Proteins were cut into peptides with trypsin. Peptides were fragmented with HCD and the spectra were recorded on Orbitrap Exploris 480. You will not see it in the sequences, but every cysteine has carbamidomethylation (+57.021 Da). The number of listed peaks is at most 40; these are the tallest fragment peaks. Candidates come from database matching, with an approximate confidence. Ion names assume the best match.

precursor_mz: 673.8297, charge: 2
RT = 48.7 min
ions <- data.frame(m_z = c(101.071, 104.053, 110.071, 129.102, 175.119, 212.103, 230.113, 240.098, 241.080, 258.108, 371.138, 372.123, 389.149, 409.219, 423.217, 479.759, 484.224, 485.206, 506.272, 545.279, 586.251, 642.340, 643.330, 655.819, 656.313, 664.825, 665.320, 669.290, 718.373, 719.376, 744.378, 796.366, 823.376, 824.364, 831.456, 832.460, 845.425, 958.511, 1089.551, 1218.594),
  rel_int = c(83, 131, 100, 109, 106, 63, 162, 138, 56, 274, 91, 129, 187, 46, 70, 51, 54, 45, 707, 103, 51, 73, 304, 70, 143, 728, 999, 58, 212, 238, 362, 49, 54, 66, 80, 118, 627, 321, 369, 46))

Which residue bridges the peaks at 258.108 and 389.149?
Peak-to-peak difference 131.041; matches methionine (M), residue mass 131.040.

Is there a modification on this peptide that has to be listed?
Negative.

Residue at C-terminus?
Arginine, symbol R.

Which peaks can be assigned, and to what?
665.320 = precursor-NH3^2+; 664.825 = precursor-H2O^2+; 506.272 = y4; 845.425 = y7; 1089.551 = y9; 744.378 = y6; 958.511 = y8; 643.330 = y5; 258.108 = b2; 389.149 = b3; 230.113 = a2; 240.098 = b2-H2O; 104.053 = M immonium; 372.123 = b3-NH3; 175.119 = y1; 545.279 = y9^2+; 110.071 = H immonium; 371.138 = b3-H2O; 101.071 = a1; 423.217 = y7^2+; 824.364 = b7-NH3; 241.080 = b2-NH3; 823.376 = b7-H2O; 484.224 = b4-H2O; 479.759 = y8^2+; 586.251 = b5-NH3; 1218.594 = y10; 409.219 = y3; 485.206 = b4-NH3

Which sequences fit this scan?
QEMLTTHPSFR
Estimated confidence: 0.99

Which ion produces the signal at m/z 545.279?
The ion y9^2+ gives the peak at m/z 545.279; it corresponds to the last 9 residues (MLTTHPSFR), charge 2+.

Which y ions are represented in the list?
y1, y3, y4, y5, y6, y7, y8, y9 and y10.

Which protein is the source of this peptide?
Insulinase (Peptidase family M16) (BILFYP9_01162, A0A6N2SL58, Bacteroides intestinalis), residues 871 to 881; the same sequence is also encoded elsewhere (other genes: 7).

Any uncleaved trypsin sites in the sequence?
No missed cleavages.